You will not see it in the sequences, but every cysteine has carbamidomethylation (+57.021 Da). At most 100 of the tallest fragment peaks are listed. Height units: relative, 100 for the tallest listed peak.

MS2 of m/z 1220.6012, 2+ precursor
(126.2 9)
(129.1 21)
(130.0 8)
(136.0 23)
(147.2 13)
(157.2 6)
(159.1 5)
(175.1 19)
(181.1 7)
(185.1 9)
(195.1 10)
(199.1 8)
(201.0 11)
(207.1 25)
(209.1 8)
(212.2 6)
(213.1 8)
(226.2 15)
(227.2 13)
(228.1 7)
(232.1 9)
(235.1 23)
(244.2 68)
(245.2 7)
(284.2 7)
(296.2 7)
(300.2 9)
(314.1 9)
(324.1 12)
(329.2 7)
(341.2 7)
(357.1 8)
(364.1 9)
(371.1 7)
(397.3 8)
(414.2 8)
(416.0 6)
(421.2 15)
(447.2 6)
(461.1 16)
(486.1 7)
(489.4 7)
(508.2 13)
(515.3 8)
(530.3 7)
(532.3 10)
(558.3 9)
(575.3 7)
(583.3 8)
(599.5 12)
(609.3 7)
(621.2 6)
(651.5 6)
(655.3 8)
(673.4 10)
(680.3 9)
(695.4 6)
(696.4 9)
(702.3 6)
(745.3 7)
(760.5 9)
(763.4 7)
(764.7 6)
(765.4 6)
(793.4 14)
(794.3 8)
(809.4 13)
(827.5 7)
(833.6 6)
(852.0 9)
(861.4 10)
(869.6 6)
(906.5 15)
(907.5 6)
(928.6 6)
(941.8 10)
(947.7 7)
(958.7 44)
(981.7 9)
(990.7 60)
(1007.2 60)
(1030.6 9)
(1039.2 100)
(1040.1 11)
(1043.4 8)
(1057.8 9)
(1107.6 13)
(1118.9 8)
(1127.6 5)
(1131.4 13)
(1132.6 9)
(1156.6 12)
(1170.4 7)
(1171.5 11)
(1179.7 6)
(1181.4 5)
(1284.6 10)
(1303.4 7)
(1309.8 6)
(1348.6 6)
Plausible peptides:
1. YAEPPPESTAIIM(+15.99)YTSGTTGLPK: confident
Mods: oxidation on M13
Error: -0.0 ppm
Matched intensity: 39%
Bond coverage: 15 of 22
From protein: Acyl-CoA synthase (MSMEG_5114, A0R2H4)
Protein's organism: Mycolicibacterium smegmatis
Residues the ladder does not order: Y1-A2, P6-A10, M13-Y14, G17-T18
Peak identities:
- 147.2: y1 +K
- 244.2: y2 +P
- 357.1: y3 +L
- 414.2: y4 +G
- 515.3: y5 +T
- 673.4: y7 +GT
- 760.5: y8 +S
- 861.4: y9 +T
- 1171.5: y11 +M(+15.99)Y
- 1284.6: y12 +I
- 990.7: y19++
- 1039.2: y20++ +P
- 235.1: b2 +YA
- 364.1: b3 +E
- 461.1: b4 +P
- 558.3: b5 +P
- 1043.4: b10
- 1156.6: b11 +I
- 129.1: y1-H2O
- 226.2: y2-H2O
- 397.3: y4-NH3
- 207.1: a2
- 530.3: a5

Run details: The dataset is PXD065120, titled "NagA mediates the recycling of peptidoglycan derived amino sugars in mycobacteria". The sample is from Mycolicibacterium smegmatis. Conditions of this sample: material: whole cells; medium: Middlebrook 7H9; time: mid-exponential phase (OD600 0.8); genotype: nagA deletion mutant. Digestion enzyme: trypsin. Data acquired on Orbitrap Fusion. MS2 resolution: low (0.5 m/z tolerance).